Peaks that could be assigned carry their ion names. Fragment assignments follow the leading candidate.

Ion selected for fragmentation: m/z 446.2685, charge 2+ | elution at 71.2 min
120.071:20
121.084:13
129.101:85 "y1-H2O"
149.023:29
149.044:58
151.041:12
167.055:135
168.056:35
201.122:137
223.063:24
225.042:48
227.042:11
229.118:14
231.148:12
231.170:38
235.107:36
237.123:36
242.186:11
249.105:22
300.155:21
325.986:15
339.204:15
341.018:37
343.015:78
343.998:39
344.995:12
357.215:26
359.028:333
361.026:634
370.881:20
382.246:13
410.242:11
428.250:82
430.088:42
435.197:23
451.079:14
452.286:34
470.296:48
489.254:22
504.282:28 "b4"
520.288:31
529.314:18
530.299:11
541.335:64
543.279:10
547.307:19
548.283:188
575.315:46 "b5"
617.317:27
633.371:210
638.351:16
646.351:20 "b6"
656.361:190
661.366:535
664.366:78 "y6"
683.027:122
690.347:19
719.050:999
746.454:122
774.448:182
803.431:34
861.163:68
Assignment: KVFEAAVK, probability 90%
PTMs: none
Elemental formula: C42H70N10O11
Monoisotopic mass: 890.5226 Da
Precursor mass error: -0.1 ppm
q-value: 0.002
Protein: Beta-secretase 1 (BACE1, P56817)
Protein positions: 300-307
Residues whose order the peaks leave open: K1-V2, F3-E4, V7-K8

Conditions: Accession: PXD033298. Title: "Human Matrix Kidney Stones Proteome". Material from Homo sapiens was analysed. Recorded for this sample: material: kidney matrix stone; clinical group: nephrolithiasis; extract: guanidine HCl/EDTA protein extract, tryptic digest. Proteolysis: trypsin. The peptides were measured on Orbitrap Fusion.